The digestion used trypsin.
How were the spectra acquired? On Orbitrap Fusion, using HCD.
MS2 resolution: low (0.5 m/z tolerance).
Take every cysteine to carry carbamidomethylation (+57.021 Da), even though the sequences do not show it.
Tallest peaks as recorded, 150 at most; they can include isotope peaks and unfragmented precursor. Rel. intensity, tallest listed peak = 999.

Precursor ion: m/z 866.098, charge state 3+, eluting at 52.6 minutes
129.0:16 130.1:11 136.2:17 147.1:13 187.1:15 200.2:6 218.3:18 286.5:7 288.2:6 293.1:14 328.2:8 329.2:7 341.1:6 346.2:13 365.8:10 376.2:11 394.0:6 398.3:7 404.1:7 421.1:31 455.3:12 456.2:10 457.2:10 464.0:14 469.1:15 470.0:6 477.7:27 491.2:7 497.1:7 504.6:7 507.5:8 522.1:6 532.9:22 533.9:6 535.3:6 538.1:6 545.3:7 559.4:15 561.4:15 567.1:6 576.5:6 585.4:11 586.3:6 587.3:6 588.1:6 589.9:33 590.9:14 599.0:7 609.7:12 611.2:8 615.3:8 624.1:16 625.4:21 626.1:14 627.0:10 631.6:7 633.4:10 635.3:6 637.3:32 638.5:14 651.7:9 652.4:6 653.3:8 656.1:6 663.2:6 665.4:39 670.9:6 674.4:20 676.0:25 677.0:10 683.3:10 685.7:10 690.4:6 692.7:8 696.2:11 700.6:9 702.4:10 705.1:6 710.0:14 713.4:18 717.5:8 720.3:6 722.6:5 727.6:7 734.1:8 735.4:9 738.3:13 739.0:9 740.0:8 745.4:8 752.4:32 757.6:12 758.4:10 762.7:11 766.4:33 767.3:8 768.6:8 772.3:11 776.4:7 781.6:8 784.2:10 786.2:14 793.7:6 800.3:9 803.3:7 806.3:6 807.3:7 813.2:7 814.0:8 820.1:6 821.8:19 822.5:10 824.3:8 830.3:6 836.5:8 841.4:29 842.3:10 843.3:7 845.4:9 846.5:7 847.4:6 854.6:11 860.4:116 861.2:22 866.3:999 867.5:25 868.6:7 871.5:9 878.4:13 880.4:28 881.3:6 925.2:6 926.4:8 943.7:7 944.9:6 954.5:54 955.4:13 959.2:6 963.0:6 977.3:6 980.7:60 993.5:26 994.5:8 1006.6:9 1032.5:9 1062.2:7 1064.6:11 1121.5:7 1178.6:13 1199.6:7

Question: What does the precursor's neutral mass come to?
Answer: 2595.272 Da, obtained as 3 × (m/z − 1.00728).

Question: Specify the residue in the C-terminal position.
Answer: It is lysine (K).

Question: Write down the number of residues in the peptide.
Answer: 23 residues.

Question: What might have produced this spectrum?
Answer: NADRQQQIYETAGGALKDYQQAK
P(correct): 0.99

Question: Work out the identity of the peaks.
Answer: 860.4 -> precursor-H2O+++, 980.7 -> b18++, 954.5 -> b8, 589.9 -> y11++, 637.3 -> y5, 752.4 -> y6, 841.4 -> b7, 880.4 -> y7, 477.7 -> b8++, 993.5 -> y8, 676.0 -> y13++, 532.9 -> y9++, 625.4 -> y12++, 674.4 -> b11++, 713.4 -> b6, 218.3 -> y2, 136.2 -> immonium Y, 624.1 -> b10++, 559.4 -> b9++, 561.4 -> y10++, 710.0 -> b12++, 1178.6 -> y11, 955.4 -> b8 isotope, 147.1 -> y1, 346.2 -> y3, 1064.6 -> y9, 585.4 -> b5, 457.2 -> b4, 842.3 -> b7 isotope, 735.4 -> y6-NH3, 1006.6 -> y18++, 994.5 -> y8 isotope, 328.2 -> y3-H2O, 881.3 -> y7 isotope, 200.2 -> y2-H2O